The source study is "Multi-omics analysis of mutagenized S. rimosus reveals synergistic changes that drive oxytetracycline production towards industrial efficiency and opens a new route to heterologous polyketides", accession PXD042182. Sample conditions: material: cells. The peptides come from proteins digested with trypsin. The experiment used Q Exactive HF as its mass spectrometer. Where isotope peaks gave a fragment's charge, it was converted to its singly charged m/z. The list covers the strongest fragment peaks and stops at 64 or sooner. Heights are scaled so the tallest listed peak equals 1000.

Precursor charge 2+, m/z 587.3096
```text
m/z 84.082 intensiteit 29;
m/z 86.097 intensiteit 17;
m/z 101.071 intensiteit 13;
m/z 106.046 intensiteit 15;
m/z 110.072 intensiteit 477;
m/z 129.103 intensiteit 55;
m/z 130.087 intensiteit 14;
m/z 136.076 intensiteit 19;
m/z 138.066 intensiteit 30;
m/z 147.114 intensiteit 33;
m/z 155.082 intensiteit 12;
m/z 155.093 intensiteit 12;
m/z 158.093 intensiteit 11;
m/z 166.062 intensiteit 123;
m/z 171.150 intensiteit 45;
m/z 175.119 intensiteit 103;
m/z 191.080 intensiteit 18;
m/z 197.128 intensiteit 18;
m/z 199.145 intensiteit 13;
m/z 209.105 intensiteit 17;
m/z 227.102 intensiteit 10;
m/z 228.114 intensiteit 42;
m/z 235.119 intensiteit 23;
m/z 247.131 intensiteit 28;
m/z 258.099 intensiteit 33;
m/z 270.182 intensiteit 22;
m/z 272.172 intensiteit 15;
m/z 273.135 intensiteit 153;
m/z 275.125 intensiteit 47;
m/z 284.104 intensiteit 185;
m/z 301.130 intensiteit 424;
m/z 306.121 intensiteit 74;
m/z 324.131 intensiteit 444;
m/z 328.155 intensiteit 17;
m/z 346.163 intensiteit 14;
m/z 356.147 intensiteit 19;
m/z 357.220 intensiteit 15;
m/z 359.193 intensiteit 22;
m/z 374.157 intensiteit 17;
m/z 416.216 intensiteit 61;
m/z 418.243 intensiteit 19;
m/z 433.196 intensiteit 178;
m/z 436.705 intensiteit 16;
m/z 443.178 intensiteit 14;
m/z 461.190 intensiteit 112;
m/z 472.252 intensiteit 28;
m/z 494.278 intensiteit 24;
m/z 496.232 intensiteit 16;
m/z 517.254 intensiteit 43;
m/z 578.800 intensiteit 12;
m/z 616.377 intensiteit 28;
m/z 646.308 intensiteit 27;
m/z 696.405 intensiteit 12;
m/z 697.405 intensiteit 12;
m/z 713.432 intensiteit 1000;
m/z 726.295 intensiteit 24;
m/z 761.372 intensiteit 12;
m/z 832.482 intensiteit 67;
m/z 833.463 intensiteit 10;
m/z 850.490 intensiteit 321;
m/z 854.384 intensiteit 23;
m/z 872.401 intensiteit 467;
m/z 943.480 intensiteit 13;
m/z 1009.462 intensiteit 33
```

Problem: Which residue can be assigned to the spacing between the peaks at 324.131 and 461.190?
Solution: Subtraction gives 137.059, which matches the residue mass of histidine (H) (137.059).

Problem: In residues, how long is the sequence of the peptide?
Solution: Residue count: 11.

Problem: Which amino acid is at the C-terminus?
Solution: Arginine (R).

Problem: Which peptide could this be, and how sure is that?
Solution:
* DAHHPVVTAAR 0.99

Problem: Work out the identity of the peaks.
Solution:
| m/z | ion |
|---|---|
| 110.072 | imm(H) |
| 158.093 | y(1)-NH3 |
| 171.150 | int(VV-CO) |
| 175.119 | y(1) |
| 197.128 | int(PV) |
| 199.145 | int(VV) |
| 209.105 | int(AH) |
| 235.119 | int(HP) |
| 247.131 | int(HH-CO) |
| 275.125 | int(HH) |
| 306.121 | b(3)-H2O |
| 324.131 | b(3) |
| 346.163 | int(AHH) |
| 357.220 | y(7)++ |
| 418.243 | y(4) |
| 433.196 | a(4) |
| 443.178 | b(4)-H2O |
| 461.190 | b(4) |
| 494.278 | y(9)++ |
| 578.800 | precursor-NH3++ |
| 616.377 | y(6) |
| 696.405 | y(7)-NH3 |
| 713.432 | y(7) |
| 832.482 | y(8)-H2O |
| 833.463 | y(8)-NH3 |
| 850.490 | y(8) |

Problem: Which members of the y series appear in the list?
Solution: y1, y4, y6, y7, y8 and y9.

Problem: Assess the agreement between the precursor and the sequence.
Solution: Compared with the calculated m/z (587.3098), the error amounts to -0.3 ppm.

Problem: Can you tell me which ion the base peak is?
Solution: m/z: 713.432 | Ion: y(7) | Description: the last 7 residues (PVVTAAR), charge 1+